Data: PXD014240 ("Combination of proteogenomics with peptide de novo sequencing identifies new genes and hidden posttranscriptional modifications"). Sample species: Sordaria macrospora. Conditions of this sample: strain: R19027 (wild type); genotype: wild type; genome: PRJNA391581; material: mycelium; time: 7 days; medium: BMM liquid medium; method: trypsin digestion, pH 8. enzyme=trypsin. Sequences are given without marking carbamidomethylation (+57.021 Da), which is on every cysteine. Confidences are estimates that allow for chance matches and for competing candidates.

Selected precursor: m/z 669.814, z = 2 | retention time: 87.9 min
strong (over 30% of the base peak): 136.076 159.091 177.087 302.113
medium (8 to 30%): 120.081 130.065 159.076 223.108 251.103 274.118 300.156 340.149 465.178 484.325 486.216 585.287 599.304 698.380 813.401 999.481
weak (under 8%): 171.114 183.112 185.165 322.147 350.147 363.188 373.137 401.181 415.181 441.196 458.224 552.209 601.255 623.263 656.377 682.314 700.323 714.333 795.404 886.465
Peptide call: LGEDALVDWYSA [very high]
Formula: C61H87N13O21
Calculated monoisotopic mass: 1337.6139 Da
Matched intensity: 77%
Bond coverage: 9 of 11
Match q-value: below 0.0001
Source protein: Uncharacterized protein (SMACR_03183, A0A8S8ZYU0)
Position in protein: 322-333
Protein's organism: Sordaria macrospora
Measured neutral mass: 1337.613 Da
Residues whose order the peaks leave open: L1-G2, S11-A12
Assignments: 177.087: y2, 340.149: y3, 171.114: b2, 300.156: b3, 415.181: b4, 486.216: b5, 599.304: b6, 698.380: b7, 813.401: b8, 999.481: b9, 159.076: y2-H2O, 458.224: a5, 223.108: internal-YS-CO, 251.103: internal-YS, 274.118: internal-DW-CO, 302.113: internal-DW, 373.137: internal-GEDA, 401.181: internal-VDW, 465.178: internal-DWY, 552.209: internal-DWYS, 136.076: immonium Y, 159.091: immonium W